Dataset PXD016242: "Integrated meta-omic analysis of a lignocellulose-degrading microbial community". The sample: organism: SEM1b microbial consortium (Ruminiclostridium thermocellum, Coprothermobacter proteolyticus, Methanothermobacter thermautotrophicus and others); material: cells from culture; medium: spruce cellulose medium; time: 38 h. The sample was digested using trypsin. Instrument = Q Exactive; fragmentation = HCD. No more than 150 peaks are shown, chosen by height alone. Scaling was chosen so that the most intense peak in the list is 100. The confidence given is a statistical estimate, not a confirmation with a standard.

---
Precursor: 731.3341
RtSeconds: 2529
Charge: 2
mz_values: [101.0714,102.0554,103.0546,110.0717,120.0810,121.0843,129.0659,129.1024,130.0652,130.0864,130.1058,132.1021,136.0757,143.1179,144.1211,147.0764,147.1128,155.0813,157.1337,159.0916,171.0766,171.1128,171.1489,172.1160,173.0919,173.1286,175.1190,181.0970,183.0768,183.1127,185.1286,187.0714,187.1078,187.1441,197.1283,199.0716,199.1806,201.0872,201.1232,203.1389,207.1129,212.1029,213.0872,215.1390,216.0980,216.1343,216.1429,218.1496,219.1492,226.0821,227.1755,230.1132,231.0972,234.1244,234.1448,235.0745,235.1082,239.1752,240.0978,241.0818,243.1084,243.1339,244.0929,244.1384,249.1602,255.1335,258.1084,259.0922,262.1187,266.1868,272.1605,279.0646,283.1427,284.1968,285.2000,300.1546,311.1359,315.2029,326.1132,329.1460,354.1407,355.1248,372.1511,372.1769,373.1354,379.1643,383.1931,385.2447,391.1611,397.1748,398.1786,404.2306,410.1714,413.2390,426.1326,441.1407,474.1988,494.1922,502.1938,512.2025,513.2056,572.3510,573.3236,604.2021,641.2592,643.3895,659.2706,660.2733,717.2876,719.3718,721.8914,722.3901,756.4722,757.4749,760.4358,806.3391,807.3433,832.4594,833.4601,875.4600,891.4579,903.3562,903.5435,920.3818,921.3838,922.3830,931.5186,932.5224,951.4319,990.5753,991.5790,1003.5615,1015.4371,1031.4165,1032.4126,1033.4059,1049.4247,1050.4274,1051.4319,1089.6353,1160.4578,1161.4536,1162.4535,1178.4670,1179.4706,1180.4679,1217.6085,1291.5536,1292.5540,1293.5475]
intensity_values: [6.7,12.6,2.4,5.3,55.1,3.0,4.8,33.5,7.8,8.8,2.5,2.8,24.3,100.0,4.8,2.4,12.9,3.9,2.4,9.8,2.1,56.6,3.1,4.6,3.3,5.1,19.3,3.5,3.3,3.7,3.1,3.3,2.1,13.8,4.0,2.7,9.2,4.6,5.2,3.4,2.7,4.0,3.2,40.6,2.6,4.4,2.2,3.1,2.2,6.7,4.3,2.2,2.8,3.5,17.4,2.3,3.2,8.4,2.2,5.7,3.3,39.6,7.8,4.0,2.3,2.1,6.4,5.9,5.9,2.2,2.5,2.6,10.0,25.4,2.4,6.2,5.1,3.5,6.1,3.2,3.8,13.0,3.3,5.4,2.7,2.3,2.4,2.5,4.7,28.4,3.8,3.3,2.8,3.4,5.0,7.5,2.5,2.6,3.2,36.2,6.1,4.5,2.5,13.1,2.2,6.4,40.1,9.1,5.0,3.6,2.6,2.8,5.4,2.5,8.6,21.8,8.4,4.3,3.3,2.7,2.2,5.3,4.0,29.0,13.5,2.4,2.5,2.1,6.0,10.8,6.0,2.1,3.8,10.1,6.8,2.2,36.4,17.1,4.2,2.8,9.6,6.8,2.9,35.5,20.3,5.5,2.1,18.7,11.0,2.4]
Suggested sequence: GILEENFFDM[+31.9898]SK
P(correct): 0.90
Modifications: dioxidation on M10; Matched intensity: 71%; Cleavages seen: 10 of 11; From protein: Pyrophosphate--fructose 6-phosphate 1-phosphotransferase (pfp, A3DCA6); Protein positions: 49-60; Measured neutral mass: 1460.654 Da
Fragment annotation: immonium E at 102.0554, immonium F at 120.0810, immonium F iso1 at 121.0843, y1-H2O at 129.1024, y1-NH3 at 130.0864, y1-H2O iso1 at 130.1058, a2 at 143.1179, a2 iso1 at 144.1211, y1 at 147.1128, b2 at 171.1128, b2 iso1 at 172.1160, internal-IL-CO at 199.1806, internal-LE-CO at 215.1390, internal-EN-CO at 216.0980, y2-H2O at 216.1343, internal-LE-CO iso1 at 216.1429, internal-EN-H2O at 226.0821, internal-IL at 227.1755, internal-EE-CO at 231.0972, internal-NF-CO at 234.1244, y2 at 234.1448, internal-EE-H2O at 241.0818, internal-LE at 243.1339, internal-EN at 244.0929, internal-LE iso1 at 244.1384, internal-EE at 259.0922, internal-NF at 262.1187, b3-H2O at 266.1868, internal-DM[+31.9898] at 279.0646, b3 at 284.1968, b3 iso1 at 285.2000, internal-EEN-H2O at 355.1248, internal-LEE at 372.1769, internal-EEN at 373.1354, y3-H2O at 379.1643, a4 at 385.2447, internal-ENF at 391.1611, y3 at 397.1748, y3 iso1 at 398.1786, internal-FFD at 410.1714, b4 at 413.2390, internal-FDM[+31.9898] at 426.1326, y4-H2O at 494.1922, y4 at 512.2025, y4 iso1 at 513.2056, y5-H2O at 641.2592, y5 at 659.2706, y5 iso1 at 660.2733, y6 at 806.3391, y6 iso1 at 807.3433, y7-NH3 at 903.3562, y7 at 920.3818, y7 iso1 at 921.3838, y7 iso2 at 922.3830, y8-H2O at 1031.4165, y8-H2O iso1 at 1032.4126, y8 at 1049.4247, y8 iso1 at 1050.4274, y8 iso2 at 1051.4319, y9-H2O at 1160.4578, y9-H2O iso1 at 1161.4536, y9-H2O iso2 at 1162.4535, y9 at 1178.4670, y9 iso1 at 1179.4706, y9 iso2 at 1180.4679, y10 at 1291.5536, y10 iso1 at 1292.5540, y10 iso2 at 1293.5475